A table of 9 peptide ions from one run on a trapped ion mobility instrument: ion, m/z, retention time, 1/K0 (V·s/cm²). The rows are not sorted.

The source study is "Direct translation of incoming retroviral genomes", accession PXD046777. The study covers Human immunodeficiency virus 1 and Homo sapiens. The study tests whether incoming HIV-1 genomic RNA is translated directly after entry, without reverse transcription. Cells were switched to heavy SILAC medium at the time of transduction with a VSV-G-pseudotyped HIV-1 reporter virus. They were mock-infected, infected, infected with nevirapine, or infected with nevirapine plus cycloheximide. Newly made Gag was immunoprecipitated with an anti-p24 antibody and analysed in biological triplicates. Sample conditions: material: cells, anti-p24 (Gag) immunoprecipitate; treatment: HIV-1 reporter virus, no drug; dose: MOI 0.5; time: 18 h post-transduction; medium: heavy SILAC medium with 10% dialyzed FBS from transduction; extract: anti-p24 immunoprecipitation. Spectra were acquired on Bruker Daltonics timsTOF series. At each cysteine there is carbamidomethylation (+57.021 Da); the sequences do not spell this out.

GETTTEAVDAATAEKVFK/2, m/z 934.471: 19.2 min, 1/K0 1.191
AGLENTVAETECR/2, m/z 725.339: 12.5 min, 1/K0 0.989
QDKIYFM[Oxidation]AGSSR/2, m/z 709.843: 9.9 min, 1/K0 0.981
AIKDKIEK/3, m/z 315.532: 4.2 min, 1/K0 0.686
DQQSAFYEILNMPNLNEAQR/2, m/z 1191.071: 37.2 min, 1/K0 1.256
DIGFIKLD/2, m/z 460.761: 31.9 min, 1/K0 0.809
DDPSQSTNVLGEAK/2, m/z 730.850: 13.1 min, 1/K0 0.978
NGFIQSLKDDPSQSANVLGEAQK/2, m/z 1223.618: 23.2 min, 1/K0 1.307
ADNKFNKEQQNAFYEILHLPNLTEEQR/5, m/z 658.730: 31.8 min, 1/K0 0.883